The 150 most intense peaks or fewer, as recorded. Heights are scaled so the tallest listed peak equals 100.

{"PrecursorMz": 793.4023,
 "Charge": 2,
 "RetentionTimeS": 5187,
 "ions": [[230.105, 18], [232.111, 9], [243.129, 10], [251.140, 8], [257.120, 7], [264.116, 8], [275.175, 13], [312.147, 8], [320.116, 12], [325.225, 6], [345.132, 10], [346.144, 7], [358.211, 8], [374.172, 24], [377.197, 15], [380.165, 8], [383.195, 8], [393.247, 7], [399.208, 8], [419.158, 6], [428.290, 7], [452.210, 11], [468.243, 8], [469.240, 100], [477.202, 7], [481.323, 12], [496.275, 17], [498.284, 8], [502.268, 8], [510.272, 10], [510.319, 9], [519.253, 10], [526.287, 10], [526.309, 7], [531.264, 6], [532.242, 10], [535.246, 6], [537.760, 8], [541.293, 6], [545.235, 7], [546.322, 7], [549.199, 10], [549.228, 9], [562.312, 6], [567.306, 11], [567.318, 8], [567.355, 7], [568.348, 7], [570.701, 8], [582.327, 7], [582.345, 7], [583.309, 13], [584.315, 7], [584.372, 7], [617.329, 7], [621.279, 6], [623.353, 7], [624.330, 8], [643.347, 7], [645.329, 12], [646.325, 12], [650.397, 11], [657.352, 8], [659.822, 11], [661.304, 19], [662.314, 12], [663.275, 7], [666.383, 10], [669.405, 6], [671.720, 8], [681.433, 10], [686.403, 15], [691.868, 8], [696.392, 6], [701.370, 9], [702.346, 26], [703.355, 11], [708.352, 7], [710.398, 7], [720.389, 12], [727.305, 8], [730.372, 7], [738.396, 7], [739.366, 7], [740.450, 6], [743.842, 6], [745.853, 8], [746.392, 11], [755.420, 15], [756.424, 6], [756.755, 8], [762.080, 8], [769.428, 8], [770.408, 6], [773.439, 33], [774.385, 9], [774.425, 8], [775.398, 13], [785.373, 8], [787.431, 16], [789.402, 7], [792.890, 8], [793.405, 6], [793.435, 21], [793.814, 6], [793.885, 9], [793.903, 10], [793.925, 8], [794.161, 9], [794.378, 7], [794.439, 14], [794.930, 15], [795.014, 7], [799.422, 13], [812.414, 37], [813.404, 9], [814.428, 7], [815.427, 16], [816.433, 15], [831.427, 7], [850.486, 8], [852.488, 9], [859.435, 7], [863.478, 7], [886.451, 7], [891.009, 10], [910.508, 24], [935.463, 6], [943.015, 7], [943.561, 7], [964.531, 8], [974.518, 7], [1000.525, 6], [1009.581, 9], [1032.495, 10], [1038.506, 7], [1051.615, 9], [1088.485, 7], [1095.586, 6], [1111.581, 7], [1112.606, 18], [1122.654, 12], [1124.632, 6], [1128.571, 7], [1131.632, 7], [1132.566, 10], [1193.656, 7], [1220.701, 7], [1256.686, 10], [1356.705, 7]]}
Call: ELMMGVLGPLSIDPN
Confidence: moderate, 65%
Precursor neutral mass: 1584.790 Da
Annotation:
ion	m/z
b2	243.129
b3	374.172
b6	661.304
a7	746.392
b7	774.385
prec^2	793.405
y8	812.414
b8-H2O	813.404
b8	831.427
b11	1128.571
b13	1356.705

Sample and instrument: The sample material stems from Homo sapiens. Sample conditions: material: esophagogastric junction tissue. The digesting enzyme was trypsin. MS instrument: autoflex.